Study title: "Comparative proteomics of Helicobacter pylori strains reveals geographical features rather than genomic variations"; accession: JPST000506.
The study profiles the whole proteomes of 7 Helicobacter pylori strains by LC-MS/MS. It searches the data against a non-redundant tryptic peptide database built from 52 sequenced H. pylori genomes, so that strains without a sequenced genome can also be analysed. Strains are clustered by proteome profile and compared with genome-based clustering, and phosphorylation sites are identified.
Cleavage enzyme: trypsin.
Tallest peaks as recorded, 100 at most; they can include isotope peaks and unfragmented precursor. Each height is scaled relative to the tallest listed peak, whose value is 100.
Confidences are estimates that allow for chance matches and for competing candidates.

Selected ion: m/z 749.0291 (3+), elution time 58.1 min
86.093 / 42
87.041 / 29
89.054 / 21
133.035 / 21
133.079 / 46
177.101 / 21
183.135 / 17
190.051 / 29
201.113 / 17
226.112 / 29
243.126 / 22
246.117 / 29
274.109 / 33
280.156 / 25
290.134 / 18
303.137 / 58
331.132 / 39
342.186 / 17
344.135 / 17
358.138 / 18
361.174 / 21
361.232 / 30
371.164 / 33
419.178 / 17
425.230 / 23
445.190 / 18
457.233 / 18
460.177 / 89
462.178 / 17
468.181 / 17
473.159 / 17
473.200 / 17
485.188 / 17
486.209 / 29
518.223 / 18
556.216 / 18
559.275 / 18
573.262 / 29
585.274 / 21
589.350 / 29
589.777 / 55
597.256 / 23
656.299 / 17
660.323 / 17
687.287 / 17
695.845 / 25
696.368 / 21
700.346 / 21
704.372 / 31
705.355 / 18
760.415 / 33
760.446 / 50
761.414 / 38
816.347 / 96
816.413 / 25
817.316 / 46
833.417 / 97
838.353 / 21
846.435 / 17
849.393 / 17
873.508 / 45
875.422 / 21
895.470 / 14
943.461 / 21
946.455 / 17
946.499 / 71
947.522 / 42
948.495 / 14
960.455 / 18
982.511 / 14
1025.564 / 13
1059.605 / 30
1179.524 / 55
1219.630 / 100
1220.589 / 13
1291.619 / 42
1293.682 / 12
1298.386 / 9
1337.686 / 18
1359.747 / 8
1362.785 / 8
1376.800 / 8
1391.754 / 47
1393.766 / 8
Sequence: [Carbamidomethyl]-C[Carbamidomethyl]IELNEPIC[Carbamidomethyl]ILEDDITLK (prob. 70%)
Precursor neutral mass: 2244.065 Da
Fragment annotation: 1219.630 -> y10, 833.417 -> y7, 816.347 -> b6, 460.177 -> b3, 946.499 -> y8, 303.137 -> a2, 86.093 -> L/I immonium, 331.132 -> b2, 371.164 -> internal-PIC[Carbamidomethyl], 704.372 -> y6, 361.232 -> y3, 1059.605 -> y9, 589.350 -> y5, 486.209 -> internal-ELNE, 573.262 -> b4, 816.413 -> y7-NH3, 445.190 -> internal-DDIT, 687.287 -> b5